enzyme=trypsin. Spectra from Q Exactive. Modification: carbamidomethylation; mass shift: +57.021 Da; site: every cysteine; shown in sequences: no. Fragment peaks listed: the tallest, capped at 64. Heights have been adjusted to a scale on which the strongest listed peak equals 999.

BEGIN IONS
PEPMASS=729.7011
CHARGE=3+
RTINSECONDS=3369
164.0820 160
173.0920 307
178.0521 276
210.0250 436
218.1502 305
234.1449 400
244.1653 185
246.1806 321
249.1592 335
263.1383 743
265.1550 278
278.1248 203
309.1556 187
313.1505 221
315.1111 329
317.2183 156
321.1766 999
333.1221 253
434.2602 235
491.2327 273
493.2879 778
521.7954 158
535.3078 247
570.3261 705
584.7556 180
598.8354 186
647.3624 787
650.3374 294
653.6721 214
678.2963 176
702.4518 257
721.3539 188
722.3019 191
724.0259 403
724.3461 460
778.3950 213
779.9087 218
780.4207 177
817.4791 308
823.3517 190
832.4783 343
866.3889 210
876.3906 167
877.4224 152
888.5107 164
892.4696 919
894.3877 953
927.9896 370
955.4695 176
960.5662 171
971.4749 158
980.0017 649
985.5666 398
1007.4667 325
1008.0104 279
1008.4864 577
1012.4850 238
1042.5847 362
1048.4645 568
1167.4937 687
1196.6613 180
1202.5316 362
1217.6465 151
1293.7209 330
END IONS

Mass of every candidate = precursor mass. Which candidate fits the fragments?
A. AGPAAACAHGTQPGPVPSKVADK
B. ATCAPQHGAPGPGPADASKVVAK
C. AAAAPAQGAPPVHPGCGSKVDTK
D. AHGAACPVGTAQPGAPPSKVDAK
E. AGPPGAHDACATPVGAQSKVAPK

Select B (ATCAPQHGAPGPGPADASKVVAK). Matched b and y ions stand at 1 for A, 23 for B, 0 for C, 2 for D and 1 for E.

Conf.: 0.99
Identified fragments:
  173.0920 b2
  218.1502 y2
  309.1556 internal-PGPG
  315.1111 b3-H2O
  317.2183 y3
  333.1221 b3
  491.2327 internal-PQHGA
  493.2879 y10²⁺
  521.7954 y11²⁺
  570.3261 y12²⁺
  598.8354 y13²⁺
  647.3624 y14²⁺
  702.4518 y7
  724.0259 precursor-NH3³⁺
  817.4791 y8
  823.3517 b8
  866.3889 a9
  888.5107 y9
  892.4696 y19²⁺
  894.3877 b9
  927.9896 y20²⁺
  985.5666 y10
  1008.0104 y21²⁺
  1012.4850 b22-NH3²⁺
  1042.5847 y11
  1048.4645 b11
  1196.6613 y13
  1202.5316 b13
  1293.7209 y14